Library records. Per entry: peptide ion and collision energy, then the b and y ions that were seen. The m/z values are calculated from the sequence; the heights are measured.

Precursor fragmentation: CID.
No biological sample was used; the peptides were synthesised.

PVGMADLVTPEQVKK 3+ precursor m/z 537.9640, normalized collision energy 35
<peaks>
197.128	90 b2
254.150	30 b3
275.208	20 y2
316.192	10 y5^2+
364.719	260 y6^2+
374.276	20 y3
385.190	60 b4
415.243	290 y7^2+
456.228	80 b5
464.777	90 y8^2+
502.335	60 y4
521.319	280 y9^2+
571.254	150 b6
578.832	50 y10^2+
614.351	90 y11^2+
631.377	40 y5
679.871	30 y12^2+
684.339	280 b7
708.382	1000 y13^2+
728.430	460 y6
733.390	20 b14^2+
757.916	320 y14^2+
783.407	150 b8
829.478	270 y7
884.455	40 b9
928.546	40 y8
</peaks>

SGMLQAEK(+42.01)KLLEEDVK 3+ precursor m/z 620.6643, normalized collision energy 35
<peaks>
246.181	110 y2
276.101	30 b3
361.208	80 y3
366.692	30 y6^2+
389.185	30 b4
423.234	10 y7^2+
487.282	10 y8^2+
490.251	180 y4
508.266	450 b9^2+
517.244	50 b5
564.808	1000 b10^2+
572.335	60 y9^2+
588.281	30 b6
636.856	30 y10^2+
672.374	120 y11^2+
685.871	200 b12^2+
717.324	50 b7
732.377	890 y6
736.404	120 y12^2+
750.392	90 b13^2+
792.946	150 y13^2+
807.906	380 b14^2+
845.461	90 y7
857.440	200 b15^2+
858.466	60 y14^2+
887.429	10 b8
1015.524	120 b9
1128.608	60 b10
1241.692	10 b11
</peaks>

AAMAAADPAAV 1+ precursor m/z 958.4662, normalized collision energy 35
<peaks>
357.213	50 y4
416.196	50 b5
472.240	60 y5
487.233	30 b6
543.277	30 y6
602.260	310 b7
614.314	20 y7
685.352	60 y8
699.313	30 b8
770.350	230 b9
816.392	40 y9
841.387	1000 b10
887.429	30 y10
</peaks>

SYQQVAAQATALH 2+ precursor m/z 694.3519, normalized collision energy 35
<peaks>
251.103	30 b2
269.161	40 y2
340.198	360 y3
379.161	40 b3
441.246	230 y4
507.220	90 b4
512.283	240 y5
569.304	270 y11^2+
606.288	500 b5
640.341	200 y6
650.836	30 y12^2+
677.325	220 b6
711.378	400 y7
748.362	150 b7
782.416	1000 y8
876.421	130 b8
881.484	240 y9
947.458	230 b9
1009.543	190 y10
1048.506	510 b10
1119.543	30 b11
1137.601	20 y11
1232.627	60 b12
</peaks>

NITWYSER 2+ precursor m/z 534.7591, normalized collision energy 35
<peaks>
228.134	240 b2
304.162	10 y2
329.182	60 b3
391.194	50 y3
421.196	20 y6^2+
477.738	20 y7^2+
515.261	20 b4
554.257	130 y4
678.325	20 b5
740.336	180 y5
841.384	1000 y6
</peaks>

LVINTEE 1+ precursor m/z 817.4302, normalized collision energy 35
<peaks>
277.103	60 y2
326.244	60 b3
378.151	80 y3
440.287	240 b4
492.194	400 y4
541.334	470 b5
605.278	610 y5
670.377	1000 b6
704.346	50 y6
</peaks>

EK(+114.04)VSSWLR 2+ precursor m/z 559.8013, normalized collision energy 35
<peaks>
175.119	120 y1
288.203	190 y2
372.188	150 b2
374.211	10 y6^2+
471.256	180 b3
472.745	30 b7^2+
474.282	260 y3
495.280	90 y7^2+
645.320	20 b5
648.346	1000 y5
747.415	760 y6
831.400	20 b6
944.484	40 b7
989.553	10 y7
</peaks>

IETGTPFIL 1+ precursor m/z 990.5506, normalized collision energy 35
<peaks>
489.307	1000 y4
502.251	65 b5
590.355	32 y5
599.304	145 b6
647.376	48 y6
746.372	145 b7
748.424	290 y7
859.456	791 b8
877.467	32 y8
</peaks>

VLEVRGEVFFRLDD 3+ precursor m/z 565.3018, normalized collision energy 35
<peaks>
213.160	50 b2
249.072	10 y2
342.202	10 b3
392.222	30 b7^2+
406.701	70 y6^2+
441.271	60 b4
456.235	30 y7^2+
515.290	90 b9^2+
518.257	40 y4
520.756	250 y8^2+
549.267	20 y9^2+
588.824	20 b10^2+
627.317	30 y10^2+
654.393	20 b6
665.325	80 y5
666.875	50 b11^2+
676.852	120 y11^2+
723.417	60 b12^2+
741.373	1000 y12^2+
780.930	110 b13^2+
783.436	40 b7
797.915	80 y13^2+
812.394	80 y6
882.504	60 b8
</peaks>

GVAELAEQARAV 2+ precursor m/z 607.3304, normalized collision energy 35
<peaks>
189.123	40 y2
228.134	20 b3
345.224	140 y3
357.177	30 b4
416.262	120 y4
429.246	10 y8^2+
470.261	80 b5
493.767	50 y9^2+
513.272	690 b10^2+
529.285	50 y10^2+
541.298	140 b6
544.320	100 y5
548.791	1000 b11^2+
578.820	60 y11^2+
670.341	60 b7
673.363	100 y6
744.400	110 y7
798.399	110 b8
857.484	50 y8
869.436	160 b9
986.527	30 y9
1025.537	250 b10
1057.564	30 y10
1096.575	50 b11
</peaks>